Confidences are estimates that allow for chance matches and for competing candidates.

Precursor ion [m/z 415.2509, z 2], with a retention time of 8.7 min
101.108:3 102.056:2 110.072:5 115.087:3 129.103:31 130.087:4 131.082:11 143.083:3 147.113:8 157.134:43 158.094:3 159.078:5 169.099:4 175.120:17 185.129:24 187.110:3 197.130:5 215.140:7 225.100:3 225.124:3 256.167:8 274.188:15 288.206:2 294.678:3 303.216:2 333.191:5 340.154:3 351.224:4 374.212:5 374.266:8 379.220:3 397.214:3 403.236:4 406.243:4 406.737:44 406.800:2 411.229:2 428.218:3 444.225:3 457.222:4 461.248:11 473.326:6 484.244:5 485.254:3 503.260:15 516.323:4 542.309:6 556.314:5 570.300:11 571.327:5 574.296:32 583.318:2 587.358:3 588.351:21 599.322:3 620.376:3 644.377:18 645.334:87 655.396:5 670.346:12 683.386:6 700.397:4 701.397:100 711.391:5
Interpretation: KGGALEVR
Confidence in the match: 99%
Modified residues: none
Chemical formula: C35H64N12O11
Calculated mass: 828.4818 Da
Share of listed intensity explained: 34%
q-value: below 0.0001
Source protein: Conserved domain protein (DVU_2326, Q729M4)
Species: Nitratidesulfovibrio vulgaris
Precursor neutral mass: 828.487 Da
Assigned peaks:
  101.108 a1
  102.056 Imm-E
  158.094 y1-NH3
  169.099 b2-NH3
  175.120 y1
  274.188 y2
  403.236 y3
  406.243 p-H2O++
  406.737 p-NH3++
  516.323 y4
  556.314 b6
  587.358 y5
  644.377 y6
  655.396 b7
  683.386 y7-H2O
  701.397 y7
Probable second peptide in the scan: SASVSSYK [z=2] - y1 147.113, b2 159.078, y3 397.214, y4 484.244, y5 583.318, y6 670.346

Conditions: Species in the dataset: Nitratidesulfovibrio vulgaris str. Hildenborough and Methanococcus maripaludis S2. The sample: material: whole cells; medium: CCMA medium, anaerobic, 37 °C; time: stationary phase. Proteins were cut into peptides with trypsin. The mass spectrometer used was Orbitrap Exploris 480, with HCD as the fragmentation method.